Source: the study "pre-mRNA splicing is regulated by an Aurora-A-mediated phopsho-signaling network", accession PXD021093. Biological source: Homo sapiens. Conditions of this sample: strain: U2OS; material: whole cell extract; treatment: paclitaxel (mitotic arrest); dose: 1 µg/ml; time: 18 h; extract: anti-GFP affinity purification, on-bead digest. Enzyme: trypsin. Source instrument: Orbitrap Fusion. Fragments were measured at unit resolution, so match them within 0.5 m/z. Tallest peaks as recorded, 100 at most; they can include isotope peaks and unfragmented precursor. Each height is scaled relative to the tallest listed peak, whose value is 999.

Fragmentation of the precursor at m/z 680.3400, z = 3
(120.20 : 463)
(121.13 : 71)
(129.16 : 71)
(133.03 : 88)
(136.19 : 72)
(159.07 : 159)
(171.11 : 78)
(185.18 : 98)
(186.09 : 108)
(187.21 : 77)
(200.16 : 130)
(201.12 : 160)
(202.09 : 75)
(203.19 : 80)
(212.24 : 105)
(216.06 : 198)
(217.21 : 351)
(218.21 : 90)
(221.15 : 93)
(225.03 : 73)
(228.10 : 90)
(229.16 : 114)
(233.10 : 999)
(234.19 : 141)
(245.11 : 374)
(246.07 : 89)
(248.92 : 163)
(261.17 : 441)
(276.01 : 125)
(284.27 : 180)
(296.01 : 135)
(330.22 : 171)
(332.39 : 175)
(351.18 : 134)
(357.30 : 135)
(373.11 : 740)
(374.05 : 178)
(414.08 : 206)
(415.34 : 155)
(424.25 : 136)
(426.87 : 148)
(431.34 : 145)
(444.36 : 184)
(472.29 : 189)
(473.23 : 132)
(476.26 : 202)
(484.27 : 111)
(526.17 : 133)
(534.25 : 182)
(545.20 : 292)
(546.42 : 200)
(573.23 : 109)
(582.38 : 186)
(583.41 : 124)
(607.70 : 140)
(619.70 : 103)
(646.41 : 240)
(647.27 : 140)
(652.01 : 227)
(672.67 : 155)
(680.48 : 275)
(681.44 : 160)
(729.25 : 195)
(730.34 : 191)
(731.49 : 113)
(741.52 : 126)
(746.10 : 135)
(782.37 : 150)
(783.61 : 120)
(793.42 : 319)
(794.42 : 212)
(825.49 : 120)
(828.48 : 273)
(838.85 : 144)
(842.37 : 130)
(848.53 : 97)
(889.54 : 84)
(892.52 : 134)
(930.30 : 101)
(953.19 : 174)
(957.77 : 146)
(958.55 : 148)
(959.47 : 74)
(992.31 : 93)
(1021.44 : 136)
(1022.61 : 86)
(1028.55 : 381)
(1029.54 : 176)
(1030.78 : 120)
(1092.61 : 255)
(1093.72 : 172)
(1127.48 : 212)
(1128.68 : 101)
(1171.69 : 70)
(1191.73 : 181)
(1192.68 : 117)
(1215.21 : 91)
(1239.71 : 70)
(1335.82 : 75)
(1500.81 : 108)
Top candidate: FLSQPFQVAEVFTGHM[+15.9949]GK (prob. 99%)
Modifications: oxidation on M16
Elemental formula: C94H139N23O26S
Calculated mass: 2037.9982 Da
Matched intensity: 32%
Cleavages seen: 12 of 17
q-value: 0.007
Neutral mass: 2037.998 Da
Peak labels:
- 233.10: a2+
- 120.20: imm(F)
- 261.17: b2+
- 245.11: y4++
- 793.42: y7+
- 545.20: y5+
- 1092.61: y10+
- 646.41: y6+
- 794.42: y7+ M+1
- 476.26: b4+
- 1191.73: y11+
- 1093.72: y10+ M+1
- 330.22: b3-H2O+
- 782.37: y14++
- 1021.44: y9+
- 351.18: y3+
- 892.52: y8+
- 1192.68: y11+ M+1
- 573.23: b5+
- 848.53: b7+
- 1022.61: y9+ M+1
- 129.16: y1-H2O+